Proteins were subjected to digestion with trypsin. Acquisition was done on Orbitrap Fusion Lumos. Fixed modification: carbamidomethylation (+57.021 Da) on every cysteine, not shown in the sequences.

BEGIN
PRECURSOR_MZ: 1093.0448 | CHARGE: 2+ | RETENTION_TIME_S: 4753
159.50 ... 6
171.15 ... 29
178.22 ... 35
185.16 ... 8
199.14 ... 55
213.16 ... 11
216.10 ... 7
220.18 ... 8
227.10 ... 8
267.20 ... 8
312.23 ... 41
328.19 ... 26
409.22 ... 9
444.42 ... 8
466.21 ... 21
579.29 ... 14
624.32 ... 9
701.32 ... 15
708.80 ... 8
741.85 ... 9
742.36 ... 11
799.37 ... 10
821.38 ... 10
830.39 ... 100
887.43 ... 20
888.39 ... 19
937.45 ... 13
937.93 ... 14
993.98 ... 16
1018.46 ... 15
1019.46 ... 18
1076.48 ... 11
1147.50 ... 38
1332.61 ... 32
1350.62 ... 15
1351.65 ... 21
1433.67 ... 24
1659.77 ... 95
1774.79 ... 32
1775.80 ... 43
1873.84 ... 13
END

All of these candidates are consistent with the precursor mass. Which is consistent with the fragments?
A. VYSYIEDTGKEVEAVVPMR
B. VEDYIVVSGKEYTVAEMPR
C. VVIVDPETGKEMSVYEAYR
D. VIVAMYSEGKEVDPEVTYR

Option C. Matched b and y ions stand at 0 for A, 1 for B, 14 for C and 4 for D.

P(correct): 99%
Fragment assignments:
171.15	a2
185.16	int VI-CO
199.14	b2
213.16	int VI
227.10	int PE
312.23	b3
328.19	int IVD
409.22	y3
701.32	y5
821.38	y14-H2O++
830.39	y14++
887.43	y7
993.98	y17++
1018.46	y8
1019.46	y8 13C
1147.50	y9
1332.61	y11
1433.67	y12
1659.77	y14
1774.79	y15
1775.80	y15 13C
1873.84	y16